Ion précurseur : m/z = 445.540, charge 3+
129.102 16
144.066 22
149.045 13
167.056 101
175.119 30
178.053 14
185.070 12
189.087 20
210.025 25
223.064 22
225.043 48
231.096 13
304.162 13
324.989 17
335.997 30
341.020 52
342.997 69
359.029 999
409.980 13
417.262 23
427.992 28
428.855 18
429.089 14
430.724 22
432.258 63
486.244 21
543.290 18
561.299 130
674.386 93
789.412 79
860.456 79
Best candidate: DTEEADIEKER
Estimated probability: 99%
Lower-ranked matches: -
PTMs: none; Cleavages seen: 7 of 10; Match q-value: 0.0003; Measured neutral mass: 1333.598 Da; Order not shown by the fragments: D1-E4
Annotation:
m/z 561.30: y4
m/z 674.39: y5
m/z 789.41: y6
m/z 860.46: y7
m/z 432.26: y3
m/z 175.12: y1
m/z 430.72: y7++
m/z 486.24: y8-H2O++
m/z 189.09: a2
m/z 543.29: y4-H2O
m/z 304.16: y2

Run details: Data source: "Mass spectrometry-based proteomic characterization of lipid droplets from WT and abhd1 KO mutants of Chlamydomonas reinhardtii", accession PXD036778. The sample material stems from Chlamydomonas reinhardtii. Experimental condition: material: isolated lipid droplets; treatment: nitrogen starvation; genotype: abhd1-2 knockout. The protease here was trypsin. Instrument = Q Exactive HF.